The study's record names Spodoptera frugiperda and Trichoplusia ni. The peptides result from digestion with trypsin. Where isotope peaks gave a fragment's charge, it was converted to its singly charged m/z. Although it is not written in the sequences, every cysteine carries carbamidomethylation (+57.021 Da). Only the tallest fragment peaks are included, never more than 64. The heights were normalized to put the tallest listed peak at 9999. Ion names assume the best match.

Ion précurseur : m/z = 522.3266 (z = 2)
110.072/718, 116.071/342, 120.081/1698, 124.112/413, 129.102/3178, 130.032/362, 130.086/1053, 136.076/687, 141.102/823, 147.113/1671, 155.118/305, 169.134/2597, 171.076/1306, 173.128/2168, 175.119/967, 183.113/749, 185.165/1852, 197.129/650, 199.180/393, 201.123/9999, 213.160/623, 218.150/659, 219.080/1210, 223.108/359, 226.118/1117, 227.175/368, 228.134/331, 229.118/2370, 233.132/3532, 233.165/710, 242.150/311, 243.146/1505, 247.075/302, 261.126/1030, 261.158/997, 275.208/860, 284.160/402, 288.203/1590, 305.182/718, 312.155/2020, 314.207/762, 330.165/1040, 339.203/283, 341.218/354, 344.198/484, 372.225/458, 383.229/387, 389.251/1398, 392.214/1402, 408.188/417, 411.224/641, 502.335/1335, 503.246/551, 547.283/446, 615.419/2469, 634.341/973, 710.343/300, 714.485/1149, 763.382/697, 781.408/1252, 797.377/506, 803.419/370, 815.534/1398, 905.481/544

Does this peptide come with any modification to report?
No modifications to list.

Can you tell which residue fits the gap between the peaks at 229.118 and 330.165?
For a gap of 101.047, the match is threonine (T), with residue mass 101.048.

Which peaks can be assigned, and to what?
147.113 (y1), 275.208 (y2), 389.251 (y3), 502.335 (y4), 615.419 (y5), 714.485 (y6), 815.534 (y7), 229.118 (b2), 330.165 (b3), 129.102 (y1-H2O), 130.086 (y1-NH3), 372.225 (y3-NH3), 312.155 (b3-H2O), 411.224 (b4-H2O), 201.123 (a2), 314.207 (int LTV), 341.218 (int IIN)

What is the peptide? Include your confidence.
DLTVIINKK
Assignment confidence: secure, 99%

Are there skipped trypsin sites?
The enzyme failed to cut after K8, giving a count of 1.

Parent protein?
Nuclear migration protein nudC (LOC118281013, A0A9R0DJR0, Spodoptera frugiperda), residues 192 to 200 (shared; other genes: 1).